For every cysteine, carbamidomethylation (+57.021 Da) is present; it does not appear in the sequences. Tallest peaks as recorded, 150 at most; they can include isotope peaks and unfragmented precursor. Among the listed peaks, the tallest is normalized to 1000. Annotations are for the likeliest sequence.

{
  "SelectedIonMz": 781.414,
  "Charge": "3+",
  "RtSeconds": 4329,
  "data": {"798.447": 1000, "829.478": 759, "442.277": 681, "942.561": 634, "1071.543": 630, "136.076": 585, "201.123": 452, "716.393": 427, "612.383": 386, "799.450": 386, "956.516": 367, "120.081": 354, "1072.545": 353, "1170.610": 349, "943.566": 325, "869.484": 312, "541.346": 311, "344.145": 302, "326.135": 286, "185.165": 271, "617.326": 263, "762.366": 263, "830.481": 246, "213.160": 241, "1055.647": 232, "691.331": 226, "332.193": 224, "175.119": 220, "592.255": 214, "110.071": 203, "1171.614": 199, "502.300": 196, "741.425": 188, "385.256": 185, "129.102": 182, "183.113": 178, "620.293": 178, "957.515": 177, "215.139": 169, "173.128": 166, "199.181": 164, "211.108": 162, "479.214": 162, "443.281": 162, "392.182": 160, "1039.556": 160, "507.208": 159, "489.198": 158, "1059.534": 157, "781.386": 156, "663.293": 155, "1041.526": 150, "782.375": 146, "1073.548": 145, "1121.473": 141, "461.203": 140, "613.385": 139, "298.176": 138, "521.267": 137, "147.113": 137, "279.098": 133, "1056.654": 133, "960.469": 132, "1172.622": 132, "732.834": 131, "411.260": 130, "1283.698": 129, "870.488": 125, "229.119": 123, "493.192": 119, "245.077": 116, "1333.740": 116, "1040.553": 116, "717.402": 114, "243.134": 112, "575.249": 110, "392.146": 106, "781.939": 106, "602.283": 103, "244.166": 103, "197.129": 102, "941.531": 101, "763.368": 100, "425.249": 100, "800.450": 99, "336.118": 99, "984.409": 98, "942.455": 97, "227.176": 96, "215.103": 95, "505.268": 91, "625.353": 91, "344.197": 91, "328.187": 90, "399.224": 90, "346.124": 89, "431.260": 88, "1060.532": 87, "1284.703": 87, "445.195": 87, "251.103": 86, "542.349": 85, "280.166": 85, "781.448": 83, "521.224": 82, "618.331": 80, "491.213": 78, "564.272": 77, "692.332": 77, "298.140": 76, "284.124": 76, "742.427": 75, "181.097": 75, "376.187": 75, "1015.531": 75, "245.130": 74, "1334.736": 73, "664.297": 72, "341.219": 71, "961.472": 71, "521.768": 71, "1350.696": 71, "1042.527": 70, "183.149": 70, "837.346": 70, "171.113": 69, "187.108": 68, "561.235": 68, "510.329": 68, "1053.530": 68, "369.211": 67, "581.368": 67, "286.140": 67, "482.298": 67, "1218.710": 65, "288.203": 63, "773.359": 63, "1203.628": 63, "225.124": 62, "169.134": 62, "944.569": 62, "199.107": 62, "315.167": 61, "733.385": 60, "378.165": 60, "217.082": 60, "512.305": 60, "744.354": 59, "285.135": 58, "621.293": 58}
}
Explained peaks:
ion	m/z
y1 +R	175.12
y2 +L	288.20
y3 +P	385.26
y4 +G	442.28
y5 +V	541.35
y6 +A	612.38
y7 +E	741.43
y8 +G	798.45
y9 +A	869.48
y10 +S	956.52
y11 +D	1071.54
y12 +V	1170.61
y13 +I	1283.70
b2 +VT	201.12
b4 +DE	445.20
b6 +FV	691.33
b7 +A	762.37
b9 +PT	960.47
b10 +V	1059.53
y4-NH3	425.25
y11-H2O	1053.53
b2-H2O	183.11
b3-H2O	298.14
b7-H2O	744.35
b9-H2O	942.46
b10-H2O	1041.53
a2	173.13
p 2+	1171.61
int. VA	171.11
int. PT-H2O	181.10
int. VI-CO	185.17
int. VD-CO	187.11
int. PT	199.11
int. VI	213.16
int. VD	215.10
int. TD	217.08
int. DE	245.08
int. PTV-H2O	280.17
int. PTV	298.18
int. IVD	328.19
int. TDE	346.12
int. VAPT	369.21
int. EFV	376.19
int. DEF	392.15
int. PTVI	411.26
int. DEFV	491.21
int. TDEF	493.19
int. PTVIV	510.33
int. PTVIVD	625.35
imm(F)	120.08
y4 isotope	443.28
y5 isotope	542.35
y6 isotope	613.39
b6 isotope	692.33
y7 isotope	742.43
b7 isotope	763.37
y8 isotope	799.45
y8 2nd isotope	800.45
y9 isotope	870.49
y10 isotope	957.52
b9 isotope	961.47
b10-H2O isotope	1042.53
b10 isotope	1060.53
y11 isotope	1072.55
y11 2nd isotope	1073.55
y13 isotope	1284.70
Call: VTDEFVAPTVIVDSAGEAVGPLR
Confidence in the match: 99%
Mods: none | Molecular formula: C104H168N26O35 | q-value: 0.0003 | Measured neutral mass: 2341.220 Da | Order not shown by the fragments: V1-T2, D3-E4, F5-V6, P8-T9
Probably mixed in: EVDYLIIVDAVNAK (2+, m/z 781.43): y1 147.11, b2 229.12, y3 332.19, b3 344.15, y4 431.26, y5 502.30, b4 507.21, y6 617.33, b5 620.29, y7 716.39, y8 829.48, y9 942.56, y10 1055.65, y11 1218.71, y12 1333.74

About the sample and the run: Proteins were subjected to digestion with trypsin. Peptides were fragmented with HCD and the spectra were recorded on Orbitrap Exploris 480.